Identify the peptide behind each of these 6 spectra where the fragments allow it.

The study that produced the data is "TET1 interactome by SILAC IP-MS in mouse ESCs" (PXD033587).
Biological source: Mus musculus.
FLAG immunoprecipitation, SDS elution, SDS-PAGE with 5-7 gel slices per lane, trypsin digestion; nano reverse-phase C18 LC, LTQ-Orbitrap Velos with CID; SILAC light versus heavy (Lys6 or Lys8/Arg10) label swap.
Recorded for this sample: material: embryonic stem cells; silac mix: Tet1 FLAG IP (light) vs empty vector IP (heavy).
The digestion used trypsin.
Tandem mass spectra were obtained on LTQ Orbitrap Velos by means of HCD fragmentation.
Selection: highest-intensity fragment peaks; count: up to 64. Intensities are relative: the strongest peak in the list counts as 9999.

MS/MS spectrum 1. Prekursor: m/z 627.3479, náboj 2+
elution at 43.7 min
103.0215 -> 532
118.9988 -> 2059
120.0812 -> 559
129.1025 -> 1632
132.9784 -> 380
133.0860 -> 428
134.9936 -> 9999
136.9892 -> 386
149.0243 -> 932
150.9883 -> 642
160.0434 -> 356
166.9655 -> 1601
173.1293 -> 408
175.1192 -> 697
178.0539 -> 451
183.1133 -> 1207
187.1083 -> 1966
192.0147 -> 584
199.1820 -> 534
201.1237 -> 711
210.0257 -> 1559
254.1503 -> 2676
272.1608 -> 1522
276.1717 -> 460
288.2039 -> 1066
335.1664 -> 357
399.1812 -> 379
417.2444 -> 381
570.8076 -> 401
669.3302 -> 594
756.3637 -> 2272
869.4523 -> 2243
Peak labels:
a2: 173.13
y1: 175.12
b2-H2O: 183.11
b2: 201.12
b3-H2O: 254.15
b3: 272.16
y2: 288.20
y5^2: 335.17
y3: 417.24
y10^2: 570.81
y5: 669.33
y6: 756.36
y7: 869.45
Putative IDs:
1. LSALLSHDELR (confidence 0.99)
Mass error: +2.9 ppm | Explained intensity: 36% | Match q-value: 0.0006

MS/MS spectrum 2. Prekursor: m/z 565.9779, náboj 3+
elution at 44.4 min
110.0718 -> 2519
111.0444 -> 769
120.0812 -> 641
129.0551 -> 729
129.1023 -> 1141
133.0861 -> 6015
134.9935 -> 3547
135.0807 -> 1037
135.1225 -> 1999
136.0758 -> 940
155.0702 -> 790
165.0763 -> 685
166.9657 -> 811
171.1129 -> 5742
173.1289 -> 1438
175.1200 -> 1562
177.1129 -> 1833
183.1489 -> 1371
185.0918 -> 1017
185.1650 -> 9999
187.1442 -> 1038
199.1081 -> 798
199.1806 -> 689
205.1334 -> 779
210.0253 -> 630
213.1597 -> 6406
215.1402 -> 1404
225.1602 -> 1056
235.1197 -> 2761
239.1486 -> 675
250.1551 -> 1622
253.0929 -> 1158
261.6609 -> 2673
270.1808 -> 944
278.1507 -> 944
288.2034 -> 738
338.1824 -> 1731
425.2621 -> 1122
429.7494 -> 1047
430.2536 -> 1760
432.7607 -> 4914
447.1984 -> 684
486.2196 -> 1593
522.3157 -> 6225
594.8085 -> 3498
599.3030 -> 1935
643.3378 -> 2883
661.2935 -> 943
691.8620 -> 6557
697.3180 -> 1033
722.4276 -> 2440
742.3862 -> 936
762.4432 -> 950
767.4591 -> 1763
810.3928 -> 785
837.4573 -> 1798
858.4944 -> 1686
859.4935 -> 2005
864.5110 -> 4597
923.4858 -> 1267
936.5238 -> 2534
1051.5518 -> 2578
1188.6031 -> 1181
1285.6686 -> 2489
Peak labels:
H immonium: 110.07
int. TP-CO: 171.11
y1: 175.12
a2: 185.17
int. LT-CO: 187.14
int. TP: 199.11
b2: 213.16
int. LT: 215.14
int. PH: 235.12
int. HD: 253.09
y4^2: 261.66
y2: 288.20
y3: 425.26
int. PPHD: 447.20
y4: 522.32
y10^2: 594.81
y11^2: 643.34
int. PPHDVD: 661.29
y12^2: 691.86
y6: 722.43
y13^2: 742.39
y7: 837.46
y8: 936.52
y9: 1051.55
y10: 1188.60
y11: 1285.67
Putative IDs:
1. VLTPPHDVDSLPHLR (confidence 0.99)
Mass error: +0.9 ppm | Explained intensity: 55% | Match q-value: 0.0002

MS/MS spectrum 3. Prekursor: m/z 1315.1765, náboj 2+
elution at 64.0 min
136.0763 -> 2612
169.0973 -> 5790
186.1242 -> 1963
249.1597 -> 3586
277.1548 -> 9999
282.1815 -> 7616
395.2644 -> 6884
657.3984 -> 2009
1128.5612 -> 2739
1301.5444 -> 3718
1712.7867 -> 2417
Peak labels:
Y immonium: 136.08
int. PA: 169.10
a2: 249.16
b2: 277.15
int. PAL: 282.18
int. PALI: 395.26
b6: 657.40
y11: 1301.54
y15: 1712.79
Putative IDs:
1. IYVPALIFGQLLTSSNYDDDEKK (confidence 0.60)

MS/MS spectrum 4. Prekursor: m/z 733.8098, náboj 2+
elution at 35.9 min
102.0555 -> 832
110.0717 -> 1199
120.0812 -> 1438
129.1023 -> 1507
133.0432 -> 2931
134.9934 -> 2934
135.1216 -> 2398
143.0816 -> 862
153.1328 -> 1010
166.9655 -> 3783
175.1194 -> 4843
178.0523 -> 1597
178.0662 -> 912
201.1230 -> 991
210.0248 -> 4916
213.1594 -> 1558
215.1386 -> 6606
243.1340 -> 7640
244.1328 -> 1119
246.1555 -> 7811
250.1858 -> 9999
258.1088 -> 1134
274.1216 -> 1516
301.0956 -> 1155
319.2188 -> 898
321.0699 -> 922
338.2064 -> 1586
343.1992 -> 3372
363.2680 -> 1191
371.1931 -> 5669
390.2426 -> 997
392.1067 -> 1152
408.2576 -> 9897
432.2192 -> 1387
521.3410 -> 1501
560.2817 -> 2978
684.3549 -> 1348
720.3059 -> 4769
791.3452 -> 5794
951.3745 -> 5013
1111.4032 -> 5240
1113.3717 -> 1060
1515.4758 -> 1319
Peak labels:
a1: 102.06
C(cam) immonium: 133.04
y1: 175.12
a2: 215.14
b2: 243.13
y2: 246.16
int. ADA: 258.11
int. LC[Carbamidomethyl]: 274.12
int. C[Carbamidomethyl]C[Carbamidomethyl]: 321.07
b3-H2O: 338.21
int. C[Carbamidomethyl]C[Carbamidomethyl]A: 392.11
y4: 432.22
y5: 560.28
y6: 720.31
y7: 791.35
y8: 951.37
y9: 1111.40
Putative IDs:
1. ELLC[Carbamidomethyl]C[Carbamidomethyl]AC[Carbamidomethyl]QADAR (confidence 0.99)
Mass error: -4.2 ppm | Explained intensity: 49% | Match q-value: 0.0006

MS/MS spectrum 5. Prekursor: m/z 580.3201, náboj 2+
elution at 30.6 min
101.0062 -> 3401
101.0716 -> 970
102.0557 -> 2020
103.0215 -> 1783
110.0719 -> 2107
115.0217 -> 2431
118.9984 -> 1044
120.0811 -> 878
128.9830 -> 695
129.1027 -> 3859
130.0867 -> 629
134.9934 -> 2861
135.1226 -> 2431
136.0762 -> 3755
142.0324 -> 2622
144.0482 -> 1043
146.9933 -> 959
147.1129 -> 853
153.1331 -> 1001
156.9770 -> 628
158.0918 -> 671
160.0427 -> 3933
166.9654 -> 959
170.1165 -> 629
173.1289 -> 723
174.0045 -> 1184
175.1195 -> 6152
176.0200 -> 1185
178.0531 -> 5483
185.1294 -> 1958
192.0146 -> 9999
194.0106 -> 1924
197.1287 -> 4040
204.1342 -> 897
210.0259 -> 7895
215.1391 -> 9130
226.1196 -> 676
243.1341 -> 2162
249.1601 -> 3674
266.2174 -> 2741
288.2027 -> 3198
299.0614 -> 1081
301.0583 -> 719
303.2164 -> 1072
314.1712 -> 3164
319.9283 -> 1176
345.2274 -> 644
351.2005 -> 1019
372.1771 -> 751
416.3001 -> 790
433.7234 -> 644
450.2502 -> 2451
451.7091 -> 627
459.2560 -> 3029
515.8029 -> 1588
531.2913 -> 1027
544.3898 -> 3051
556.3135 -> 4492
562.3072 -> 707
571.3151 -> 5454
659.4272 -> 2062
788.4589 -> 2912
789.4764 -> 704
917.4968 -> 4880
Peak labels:
a1: 102.06
y1-NH3: 158.09
y1: 175.12
a2: 215.14
b2: 243.13
y2: 303.22
b3: 372.18
y3: 416.30
y7-H2O^2: 450.25
y7^2: 459.26
y8^2: 515.80
y4: 544.39
prec-H2O^2: 571.32
y5: 659.43
y6: 788.46
y7: 917.50
Putative IDs:
1. EIEEDKLKR (confidence 0.99)
Mass error: +1.0 ppm | Explained intensity: 32% | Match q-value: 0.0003

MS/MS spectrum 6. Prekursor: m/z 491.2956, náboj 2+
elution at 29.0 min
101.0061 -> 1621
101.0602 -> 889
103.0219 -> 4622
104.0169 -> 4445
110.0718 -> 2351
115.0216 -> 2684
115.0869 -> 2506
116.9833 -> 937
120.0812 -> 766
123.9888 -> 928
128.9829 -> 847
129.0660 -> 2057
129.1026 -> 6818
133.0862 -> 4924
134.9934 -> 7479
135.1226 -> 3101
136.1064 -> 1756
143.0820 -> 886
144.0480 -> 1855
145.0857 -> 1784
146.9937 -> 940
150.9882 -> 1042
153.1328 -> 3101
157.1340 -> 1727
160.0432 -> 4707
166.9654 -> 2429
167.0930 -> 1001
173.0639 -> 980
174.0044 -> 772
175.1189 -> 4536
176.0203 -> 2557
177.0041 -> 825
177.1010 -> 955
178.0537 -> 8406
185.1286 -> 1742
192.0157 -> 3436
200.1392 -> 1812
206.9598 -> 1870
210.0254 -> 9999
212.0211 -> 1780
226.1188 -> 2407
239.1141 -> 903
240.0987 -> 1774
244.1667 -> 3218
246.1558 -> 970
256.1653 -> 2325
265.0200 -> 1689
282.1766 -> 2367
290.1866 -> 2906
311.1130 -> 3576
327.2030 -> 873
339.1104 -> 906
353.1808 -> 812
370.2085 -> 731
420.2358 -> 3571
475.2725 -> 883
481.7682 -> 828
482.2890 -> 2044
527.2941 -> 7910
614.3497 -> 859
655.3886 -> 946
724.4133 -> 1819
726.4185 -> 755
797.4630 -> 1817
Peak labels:
a2: 157.13
y1: 175.12
b2: 185.13
b3: 256.17
b4: 327.20
prec-H2O^2: 482.29
y5: 527.29
y6: 655.39
y7: 726.42
y8: 797.46
Putative IDs:
1. ALAAKPPTGR (confidence 0.99)
Mass error: -0.1 ppm | Explained intensity: 16% | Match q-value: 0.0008